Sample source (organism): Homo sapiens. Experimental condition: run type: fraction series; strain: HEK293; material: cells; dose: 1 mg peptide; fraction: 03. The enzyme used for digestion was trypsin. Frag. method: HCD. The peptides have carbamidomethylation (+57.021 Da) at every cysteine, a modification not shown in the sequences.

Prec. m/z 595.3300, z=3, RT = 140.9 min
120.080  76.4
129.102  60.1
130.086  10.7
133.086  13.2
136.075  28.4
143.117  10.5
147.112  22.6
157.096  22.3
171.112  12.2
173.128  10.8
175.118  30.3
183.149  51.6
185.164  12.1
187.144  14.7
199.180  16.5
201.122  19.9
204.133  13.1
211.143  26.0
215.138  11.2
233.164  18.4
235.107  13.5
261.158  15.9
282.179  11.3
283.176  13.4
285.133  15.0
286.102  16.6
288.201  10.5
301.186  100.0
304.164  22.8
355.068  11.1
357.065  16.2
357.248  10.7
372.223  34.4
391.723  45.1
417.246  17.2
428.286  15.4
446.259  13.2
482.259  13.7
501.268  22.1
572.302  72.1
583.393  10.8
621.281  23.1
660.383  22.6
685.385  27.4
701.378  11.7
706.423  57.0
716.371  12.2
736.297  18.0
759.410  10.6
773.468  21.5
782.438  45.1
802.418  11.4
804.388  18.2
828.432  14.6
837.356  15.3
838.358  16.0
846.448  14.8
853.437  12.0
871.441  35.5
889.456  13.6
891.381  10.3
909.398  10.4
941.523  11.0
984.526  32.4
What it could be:
1. (+43.01)-LFLFHTSLPIAEAPGK [90%]
PTMs: carbamylation on the N-terminus
Theoretical neutral mass: 1782.9669 Da
Error: +0.7 ppm
Explained intensity: 62%
Bond coverage: 14 of 15
Protein: Protein transport protein Sec24C (SEC24C, P53992)
Organism: Homo sapiens
Fragment matches:
| m/z | ion |
|---|---|
| 147.112 | y1 |
| 204.133 | y2 |
| 301.186 | y3 |
| 372.223 | y4 |
| 501.268 | y5 |
| 572.302 | y6 |
| 685.385 | y7 |
| 782.438 | y8 |
| 391.723 | y8^2+ |
| 157.096 | b1 |
| 304.164 | b2 |
| 417.246 | b3 |
| 701.378 | b5 |
| 802.418 | b6 |
| 889.456 | b7 |
| 130.086 | y1-17 |
| 283.176 | y3-18 |
| 871.441 | b7-18 |
| 984.526 | b8-18 |
| 129.102 | a1 |
| 173.128 | internal SL-28 |
| 183.149 | internal LP-28 |
| 201.122 | internal SL |
| 211.143 | internal LP |
| 233.164 | internal FL-28 |
| 261.158 | internal FL |
| 282.179 | internal PIA |
| 285.133 | internal FH |
| 482.259 | internal PIAEA |
| 120.080 | imm F |